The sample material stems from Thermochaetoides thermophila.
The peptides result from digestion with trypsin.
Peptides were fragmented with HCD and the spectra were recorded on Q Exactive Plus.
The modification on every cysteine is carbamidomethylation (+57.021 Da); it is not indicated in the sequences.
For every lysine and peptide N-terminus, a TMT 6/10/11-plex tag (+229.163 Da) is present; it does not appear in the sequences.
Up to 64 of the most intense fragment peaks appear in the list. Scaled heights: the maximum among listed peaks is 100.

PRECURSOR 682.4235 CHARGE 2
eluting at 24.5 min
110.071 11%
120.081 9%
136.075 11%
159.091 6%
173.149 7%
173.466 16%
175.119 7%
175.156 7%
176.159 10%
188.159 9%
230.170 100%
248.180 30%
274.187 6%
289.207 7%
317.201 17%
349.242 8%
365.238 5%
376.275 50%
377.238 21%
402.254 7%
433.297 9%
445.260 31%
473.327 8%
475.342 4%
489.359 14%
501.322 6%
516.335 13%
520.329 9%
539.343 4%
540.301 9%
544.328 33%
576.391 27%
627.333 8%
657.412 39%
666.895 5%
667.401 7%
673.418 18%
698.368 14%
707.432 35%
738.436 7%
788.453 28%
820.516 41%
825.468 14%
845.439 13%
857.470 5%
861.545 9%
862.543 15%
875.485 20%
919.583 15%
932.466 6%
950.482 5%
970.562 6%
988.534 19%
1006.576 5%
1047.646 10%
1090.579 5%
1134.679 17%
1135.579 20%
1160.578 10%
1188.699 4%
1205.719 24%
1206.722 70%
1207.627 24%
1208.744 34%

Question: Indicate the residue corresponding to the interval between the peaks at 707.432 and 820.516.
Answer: The residue matching the gap of 113.084 is leucine or isoleucine (L/I), residue mass 113.084.

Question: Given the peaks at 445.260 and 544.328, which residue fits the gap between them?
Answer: That is a gap of 99.068, so it matches valine (V) (residue mass 99.068).

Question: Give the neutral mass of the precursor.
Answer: 1362.832 Da, the result of (m/z minus 1.00728) times 2.

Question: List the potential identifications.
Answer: SQVLMSLK, probability 0.99

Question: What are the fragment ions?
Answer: 230.170 (whole tag) | 289.207 (a1) | 317.201 (b1) | 376.275 (y1) | 445.260 (b2) | 489.359 (y2) | 516.335 (a3) | 544.328 (b3) | 576.391 (y3) | 657.412 (b4) | 673.418 (precursor-H2O(2+)) | 707.432 (y4) | 788.453 (b5) | 820.516 (y5) | 857.470 (b6-H2O) | 875.485 (b6) | 919.583 (y6) | 970.562 (b7-H2O) | 1047.646 (y7)